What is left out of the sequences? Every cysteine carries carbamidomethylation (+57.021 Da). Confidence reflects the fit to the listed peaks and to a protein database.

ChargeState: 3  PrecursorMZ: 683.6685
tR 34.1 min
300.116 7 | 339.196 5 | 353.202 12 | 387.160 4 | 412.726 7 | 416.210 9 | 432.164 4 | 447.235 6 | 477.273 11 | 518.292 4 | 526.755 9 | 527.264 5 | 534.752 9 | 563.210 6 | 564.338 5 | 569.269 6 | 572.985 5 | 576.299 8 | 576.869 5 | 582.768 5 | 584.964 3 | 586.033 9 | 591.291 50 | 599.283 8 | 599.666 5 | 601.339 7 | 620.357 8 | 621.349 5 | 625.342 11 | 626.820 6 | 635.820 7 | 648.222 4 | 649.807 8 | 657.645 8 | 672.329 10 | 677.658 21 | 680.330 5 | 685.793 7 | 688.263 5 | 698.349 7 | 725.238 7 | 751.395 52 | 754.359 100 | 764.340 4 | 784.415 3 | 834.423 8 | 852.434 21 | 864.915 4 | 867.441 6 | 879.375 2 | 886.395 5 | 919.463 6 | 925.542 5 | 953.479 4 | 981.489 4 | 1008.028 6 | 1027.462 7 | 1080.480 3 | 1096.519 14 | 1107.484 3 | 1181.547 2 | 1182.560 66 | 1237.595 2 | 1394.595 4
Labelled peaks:
591.291 → y5
754.359 → y6
867.441 → y7
981.489 → y8
1096.519 → y9
599.283 → y10++
649.807 → y11++
620.357 → b6
751.395 → b7
852.434 → b8
953.479 → b9
534.752 → b10++
1182.560 → b11
834.423 → b8-H2O
582.768 → b11-H2O++
677.658 → prec-H2O+++
Ranked matches:
#1 GIQHLAMTTDNIYDTVEK [probable, 90%]
PTMs: none
Formula: C88H141N23O31S
Precursor mass error: -2.3 ppm
Backbone bonds with an ion: 8 of 17
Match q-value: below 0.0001
From protein: 4-hydroxyphenylpyruvate dioxygenase (CCNA_02616, A0A0H3CB33)
Organism: Caulobacter vibrioides
Observed mass: 2047.984 Da
Termini: one end was not made by the enzyme
Order taken from the database: G1-A6, D14-K18

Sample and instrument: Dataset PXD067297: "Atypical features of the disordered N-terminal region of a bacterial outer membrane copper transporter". The biological source of the sample is Caulobacter vibrioides NA1000. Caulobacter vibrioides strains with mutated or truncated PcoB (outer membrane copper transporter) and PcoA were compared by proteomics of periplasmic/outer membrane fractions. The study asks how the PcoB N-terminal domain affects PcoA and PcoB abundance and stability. Sample conditions: strain: NA1000; medium: PYE. The peptides result from digestion with trypsin. Instrument for these spectra: timsTOF Pro.